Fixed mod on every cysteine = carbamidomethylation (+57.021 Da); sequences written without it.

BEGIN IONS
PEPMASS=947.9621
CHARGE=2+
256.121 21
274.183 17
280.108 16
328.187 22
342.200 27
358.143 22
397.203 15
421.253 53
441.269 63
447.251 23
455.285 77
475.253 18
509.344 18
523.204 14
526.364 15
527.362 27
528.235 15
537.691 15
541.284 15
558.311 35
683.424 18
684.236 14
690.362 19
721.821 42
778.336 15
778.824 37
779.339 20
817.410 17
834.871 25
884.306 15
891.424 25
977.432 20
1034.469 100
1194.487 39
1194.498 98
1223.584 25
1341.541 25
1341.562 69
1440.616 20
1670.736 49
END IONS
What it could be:
1) LILDVFCGCQMHFVR - almost certain
Elemental formula: C84H131N23O21S3 | Intensity explained: 60% | Backbone bonds with an ion: 12 of 14 | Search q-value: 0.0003 | Organism: Mus musculus | Observed mass: 1893.910 Da
Assignments: 1034.469 (y8); 1194.498 (y9); 455.285 (b4); 1341.562 (y10); 441.269 (internal ILDV); 421.253 (y3); 558.311 (y4); 342.200 (internal ILD); 891.424 (y14^2+); 834.871 (y13^2+); 328.187 (internal LDV); 977.432 (y7); 1440.616 (y11); 683.424 (b6-18); 475.253 (internal LDVF); 817.410 (y6); 274.183 (y2); 541.284 (y4-17); 778.336 (y12^2+)

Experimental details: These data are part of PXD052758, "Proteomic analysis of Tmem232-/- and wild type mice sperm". Sample: Mus musculus. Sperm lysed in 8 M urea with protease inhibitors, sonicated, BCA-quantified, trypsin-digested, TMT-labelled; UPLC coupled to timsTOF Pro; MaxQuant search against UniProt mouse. Conditions of this sample: material: sperm from caudal epididymis; time: 8 weeks old; multiplexed genotypes: Tmem232 knockout and wild type. The peptides come from proteins digested with trypsin. Acquired on timsTOF Pro. The peak lists were processed by MaxQuant, which moves fragments of known charge to their 1+ m/z.